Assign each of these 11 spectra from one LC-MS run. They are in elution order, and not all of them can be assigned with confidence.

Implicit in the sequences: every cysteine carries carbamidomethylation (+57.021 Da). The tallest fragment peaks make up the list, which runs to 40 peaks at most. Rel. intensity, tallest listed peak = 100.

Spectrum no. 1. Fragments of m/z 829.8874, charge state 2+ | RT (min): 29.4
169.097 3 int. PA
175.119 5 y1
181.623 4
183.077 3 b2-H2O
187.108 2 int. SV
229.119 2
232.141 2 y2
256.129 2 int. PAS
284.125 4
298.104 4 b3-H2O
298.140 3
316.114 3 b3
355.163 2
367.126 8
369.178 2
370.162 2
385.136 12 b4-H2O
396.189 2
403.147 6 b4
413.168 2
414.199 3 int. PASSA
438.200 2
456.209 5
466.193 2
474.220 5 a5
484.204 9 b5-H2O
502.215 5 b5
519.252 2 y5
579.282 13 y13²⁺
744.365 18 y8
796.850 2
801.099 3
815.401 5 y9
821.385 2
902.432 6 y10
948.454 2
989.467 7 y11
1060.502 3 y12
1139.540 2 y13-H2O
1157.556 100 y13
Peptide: EADSVPASSAPGATGEGR
Estimated probability: 0.99
Alternative assignments: n/a
From protein: Testis-specific Y-encoded-like protein 1 isoform X2 (Tspyl1, A0A9J7FIS4) | Position in protein: 20-37

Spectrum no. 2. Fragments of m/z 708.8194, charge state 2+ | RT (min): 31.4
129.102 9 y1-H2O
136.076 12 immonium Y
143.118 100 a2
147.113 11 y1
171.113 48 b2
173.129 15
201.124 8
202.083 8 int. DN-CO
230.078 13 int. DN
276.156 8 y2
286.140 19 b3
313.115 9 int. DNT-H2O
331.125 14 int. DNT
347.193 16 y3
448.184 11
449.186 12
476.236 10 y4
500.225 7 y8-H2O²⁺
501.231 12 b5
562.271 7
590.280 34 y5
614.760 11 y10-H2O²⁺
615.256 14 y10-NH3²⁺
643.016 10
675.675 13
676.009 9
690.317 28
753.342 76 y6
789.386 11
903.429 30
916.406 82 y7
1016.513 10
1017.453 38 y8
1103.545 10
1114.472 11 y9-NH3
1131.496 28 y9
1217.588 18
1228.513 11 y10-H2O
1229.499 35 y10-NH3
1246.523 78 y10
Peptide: AVDNTYYNEAEK
Estimated probability: 0.99
Alternative assignments: n/a
From protein: Targeting protein for Xklp2 isoform X1 (Tpx2, A0A9J7G6C5) | Position in protein: 76-87

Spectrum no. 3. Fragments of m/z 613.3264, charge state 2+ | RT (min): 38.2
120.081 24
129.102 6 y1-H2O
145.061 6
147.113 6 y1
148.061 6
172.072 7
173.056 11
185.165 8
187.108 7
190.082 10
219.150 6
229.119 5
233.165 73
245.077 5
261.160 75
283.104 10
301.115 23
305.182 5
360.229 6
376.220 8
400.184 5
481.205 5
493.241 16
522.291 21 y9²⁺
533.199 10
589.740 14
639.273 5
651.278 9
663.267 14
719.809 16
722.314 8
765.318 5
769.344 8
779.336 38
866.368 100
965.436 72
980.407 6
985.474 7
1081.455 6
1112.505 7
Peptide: (pyro)-QAPDNEISIKK
Estimated probability: 0.60
Alternative assignments: n/a
Another precursor seems to contribute: LFVSGACDASAK (2+), giving 261.160 = b2, 305.182 = y3, 360.229 = b3, 376.220 = y4, 651.278 = y6, 722.314 = y7, 779.336 = y8, 866.368 = y9, 965.436 = y10, 1112.505 = y11

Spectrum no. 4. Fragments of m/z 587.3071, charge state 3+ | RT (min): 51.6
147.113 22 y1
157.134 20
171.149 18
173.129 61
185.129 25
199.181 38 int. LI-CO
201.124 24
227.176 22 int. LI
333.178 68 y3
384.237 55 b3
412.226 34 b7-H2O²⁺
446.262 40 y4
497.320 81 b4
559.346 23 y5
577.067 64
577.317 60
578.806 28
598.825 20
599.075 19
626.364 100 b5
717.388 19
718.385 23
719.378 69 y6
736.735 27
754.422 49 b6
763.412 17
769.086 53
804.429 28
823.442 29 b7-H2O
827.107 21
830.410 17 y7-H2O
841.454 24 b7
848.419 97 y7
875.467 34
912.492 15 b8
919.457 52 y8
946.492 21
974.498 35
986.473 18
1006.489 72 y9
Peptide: RQVLEQSAECLIGEK
Estimated probability: 0.99
Alternative assignments: n/a

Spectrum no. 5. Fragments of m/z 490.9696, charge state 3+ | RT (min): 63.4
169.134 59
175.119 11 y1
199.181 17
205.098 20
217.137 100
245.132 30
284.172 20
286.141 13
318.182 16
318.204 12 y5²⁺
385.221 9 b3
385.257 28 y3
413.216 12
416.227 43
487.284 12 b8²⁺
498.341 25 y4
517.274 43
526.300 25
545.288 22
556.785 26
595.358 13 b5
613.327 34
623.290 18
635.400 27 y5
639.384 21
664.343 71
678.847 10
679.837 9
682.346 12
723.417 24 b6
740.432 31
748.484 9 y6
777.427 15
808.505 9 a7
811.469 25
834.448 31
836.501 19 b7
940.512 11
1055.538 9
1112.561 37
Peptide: LRDPLQIHLPLR
Estimated probability: 0.99
Alternative assignments: n/a
From protein: Calcium uniporter protein (Mcu, A0A9J7EVL2) | Position in protein: 338-349
Another precursor seems to contribute: IMLGDEATLLEHK (3+), giving 245.132 = b2, 284.172 = y2, 413.216 = y3, 526.300 = y4, 639.384 = y5, 740.432 = y6, 811.469 = y7, 940.512 = y8, 1055.538 = y9, 1112.561 = y10

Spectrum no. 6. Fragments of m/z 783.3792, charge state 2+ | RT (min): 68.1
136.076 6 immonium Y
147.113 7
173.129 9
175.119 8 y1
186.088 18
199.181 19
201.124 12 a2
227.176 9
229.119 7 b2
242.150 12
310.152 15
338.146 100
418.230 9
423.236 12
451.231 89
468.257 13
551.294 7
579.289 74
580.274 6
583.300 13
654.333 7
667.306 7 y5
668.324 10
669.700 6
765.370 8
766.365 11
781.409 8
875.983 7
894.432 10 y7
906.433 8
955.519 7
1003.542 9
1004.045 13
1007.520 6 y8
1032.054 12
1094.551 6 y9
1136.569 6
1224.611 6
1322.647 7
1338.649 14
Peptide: DLENSLQVEAYER
Estimated probability: 0.90
Alternative assignments: n/a

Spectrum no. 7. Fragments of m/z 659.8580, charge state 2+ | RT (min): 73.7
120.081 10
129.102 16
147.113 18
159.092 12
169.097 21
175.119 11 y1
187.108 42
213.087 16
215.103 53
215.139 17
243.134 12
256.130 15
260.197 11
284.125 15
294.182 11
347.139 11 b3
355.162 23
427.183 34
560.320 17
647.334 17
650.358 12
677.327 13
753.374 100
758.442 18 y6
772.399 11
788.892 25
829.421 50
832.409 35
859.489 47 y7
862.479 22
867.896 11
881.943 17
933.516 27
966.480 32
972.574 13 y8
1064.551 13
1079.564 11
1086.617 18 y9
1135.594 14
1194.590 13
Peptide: MTNLTELELVR
Estimated probability: 0.90
Alternative assignments: n/a
Another precursor seems to contribute: SPAMAGGLFAIER (2+), giving 256.130 = b3, 832.409 = b9, 862.479 = y8, 933.516 = y9, 1064.551 = y10, 1135.594 = y11

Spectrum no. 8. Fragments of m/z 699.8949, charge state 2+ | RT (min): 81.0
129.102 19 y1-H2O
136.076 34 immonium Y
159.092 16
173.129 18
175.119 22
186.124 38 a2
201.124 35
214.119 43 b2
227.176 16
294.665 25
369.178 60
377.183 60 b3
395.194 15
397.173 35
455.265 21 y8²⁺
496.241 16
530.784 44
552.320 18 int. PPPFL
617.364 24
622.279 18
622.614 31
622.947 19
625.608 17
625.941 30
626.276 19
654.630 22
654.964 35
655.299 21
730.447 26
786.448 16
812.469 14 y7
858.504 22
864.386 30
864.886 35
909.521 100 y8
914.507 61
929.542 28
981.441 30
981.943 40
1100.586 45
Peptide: NVYLPPPFLPNK
Estimated probability: 0.90
Alternative assignments: n/a

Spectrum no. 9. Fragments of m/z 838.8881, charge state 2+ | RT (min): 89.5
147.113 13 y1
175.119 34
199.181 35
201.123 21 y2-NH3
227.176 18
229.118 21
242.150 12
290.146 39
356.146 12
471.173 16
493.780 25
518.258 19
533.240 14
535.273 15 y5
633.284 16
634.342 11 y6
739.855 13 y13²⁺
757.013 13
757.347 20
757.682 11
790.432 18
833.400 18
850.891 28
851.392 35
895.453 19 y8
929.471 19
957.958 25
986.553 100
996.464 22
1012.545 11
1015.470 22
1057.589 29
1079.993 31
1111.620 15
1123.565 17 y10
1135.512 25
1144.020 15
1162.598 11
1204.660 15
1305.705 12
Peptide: (pyro)-QSPEEDLNFVTDTAK
Estimated probability: 0.90
Alternative assignments: n/a
Another precursor seems to contribute: VETGVLKPGMVVTFAPVNVTTEVK (3+), giving 229.118 = b2, 790.432 = y7, 986.553 = y9, 1012.545 = b10, 1057.589 = y10, 1111.620 = b11, 1204.660 = y11, 1305.705 = y12

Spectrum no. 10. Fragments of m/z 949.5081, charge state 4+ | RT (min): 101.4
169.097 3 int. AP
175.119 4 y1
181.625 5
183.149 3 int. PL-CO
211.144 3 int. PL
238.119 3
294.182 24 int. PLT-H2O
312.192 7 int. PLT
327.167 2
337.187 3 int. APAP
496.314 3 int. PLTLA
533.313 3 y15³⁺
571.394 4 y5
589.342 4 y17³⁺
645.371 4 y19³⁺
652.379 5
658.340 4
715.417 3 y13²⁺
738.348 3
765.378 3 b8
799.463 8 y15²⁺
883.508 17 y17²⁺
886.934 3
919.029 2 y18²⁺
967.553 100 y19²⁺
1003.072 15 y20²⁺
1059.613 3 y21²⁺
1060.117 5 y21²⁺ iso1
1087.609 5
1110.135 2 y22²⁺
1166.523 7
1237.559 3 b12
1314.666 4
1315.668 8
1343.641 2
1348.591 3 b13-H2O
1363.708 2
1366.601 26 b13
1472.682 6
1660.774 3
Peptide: EAPAGPLEEDDLEPLTLAPAPAPAPAPRPPQDLIGLR
Estimated probability: 0.90
Alternative assignments: n/a

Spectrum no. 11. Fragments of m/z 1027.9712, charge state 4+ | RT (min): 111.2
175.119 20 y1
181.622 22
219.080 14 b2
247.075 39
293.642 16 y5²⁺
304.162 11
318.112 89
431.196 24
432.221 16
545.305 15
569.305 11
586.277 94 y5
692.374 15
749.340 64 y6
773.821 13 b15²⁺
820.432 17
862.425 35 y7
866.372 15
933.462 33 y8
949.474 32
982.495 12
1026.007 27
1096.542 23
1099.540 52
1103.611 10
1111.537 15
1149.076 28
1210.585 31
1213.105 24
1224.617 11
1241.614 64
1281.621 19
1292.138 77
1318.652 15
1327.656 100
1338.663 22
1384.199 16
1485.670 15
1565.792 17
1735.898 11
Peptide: MSDSADKPIDNDAEGVWSPDIEQSFQEALAIYPPCGR
Estimated probability: 0.60
Alternative assignments: n/a
Another precursor seems to contribute: FTLDCTHPVEDGIMDAANFEQFLQER (3+), giving 304.162 = y2, 432.221 = y3, 545.305 = y4, 692.374 = y5, 820.432 = y6, 949.474 = y7, 1096.542 = y8, 1210.585 = y9, 1281.621 = y10, 1485.670 = b13

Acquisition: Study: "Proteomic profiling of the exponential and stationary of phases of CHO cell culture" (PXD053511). The sample comes from Cricetulus griseus. Conditions of this sample: strain: CHO-K1GS (non-antibody producing); material: cell pellet; medium: CD FortiCHO with 4 mM L-glutamine; treatment: cycloheximide before harvest; dose: 100 µg/ml for 5 min; time: 96 h (exponential phase). Digest: trypsin. Setup: Orbitrap Eclipse, HCD.